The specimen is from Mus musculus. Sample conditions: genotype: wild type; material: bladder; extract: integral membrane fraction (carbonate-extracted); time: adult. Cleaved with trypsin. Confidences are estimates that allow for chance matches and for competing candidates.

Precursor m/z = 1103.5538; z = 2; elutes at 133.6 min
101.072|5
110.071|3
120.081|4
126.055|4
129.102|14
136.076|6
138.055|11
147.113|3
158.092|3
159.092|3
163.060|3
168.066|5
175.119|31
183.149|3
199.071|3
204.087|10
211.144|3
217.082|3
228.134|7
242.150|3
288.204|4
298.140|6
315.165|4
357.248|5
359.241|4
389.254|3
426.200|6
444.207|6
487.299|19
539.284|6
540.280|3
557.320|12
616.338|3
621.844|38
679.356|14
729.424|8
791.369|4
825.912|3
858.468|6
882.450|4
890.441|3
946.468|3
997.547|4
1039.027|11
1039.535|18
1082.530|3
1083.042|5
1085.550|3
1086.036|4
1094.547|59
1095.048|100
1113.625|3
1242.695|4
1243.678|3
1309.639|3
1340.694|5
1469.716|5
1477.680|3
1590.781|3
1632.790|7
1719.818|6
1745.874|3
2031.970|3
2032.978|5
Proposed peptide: ESVQLYEDEVRELEQALR
Match confidence: 0.99
Mods: none
Calculated mass: 2205.0913 Da
Mass error: +0.8 ppm
Share of listed intensity explained: 79%
Bonds covered: 13 of 17
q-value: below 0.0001
Peak identities:
101.072|5 imm Q
110.071|3 unassigned
120.081|4 unassigned
126.055|4 unassigned
129.102|14 unassigned
136.076|6 imm Y
138.055|11 unassigned
147.113|3 unassigned
158.092|3 y(1)-NH3
159.092|3 unassigned
163.060|3 unassigned
168.066|5 unassigned
175.119|31 y(1)
183.149|3 unassigned
199.071|3 b(2)-H2O
204.087|10 unassigned
211.144|3 unassigned
217.082|3 b(2)
228.134|7 int. VQ
242.150|3 int. QL
288.204|4 y(2)
298.140|6 b(3)-H2O
315.165|4 int. SVQ
357.248|5 unassigned
359.241|4 y(3)
389.254|3 unassigned
426.200|6 b(4)-H2O
444.207|6 b(4)
487.299|19 y(4)
539.284|6 b(5)-H2O
540.280|3 unassigned
557.320|12 y(9) 2+
616.338|3 y(5)
621.844|38 y(10) 2+
679.356|14 y(11) 2+
729.424|8 y(6)
791.369|4 unassigned
825.912|3 unassigned
858.468|6 y(7)
882.450|4 unassigned
890.441|3 unassigned
946.468|3 unassigned
997.547|4 y(8)-NH3
1039.027|11 y(17) 2+
1039.535|18 y(17) 2+ iso1
1082.530|3 unassigned
1083.042|5 unassigned
1085.550|3 unassigned
1086.036|4 unassigned
1094.547|59 p-H2O 2+
1095.048|100 p-NH3 2+
1113.625|3 y(9)
1242.695|4 y(10)
1243.678|3 unassigned
1309.639|3 unassigned
1340.694|5 y(11)-NH3
1469.716|5 y(12)-NH3
1477.680|3 b(12)
1590.781|3 b(13)
1632.790|7 y(13)-NH3
1719.818|6 b(14)
1745.874|3 y(14)-NH3
2031.970|3 b(17)
2032.978|5 b(17) iso1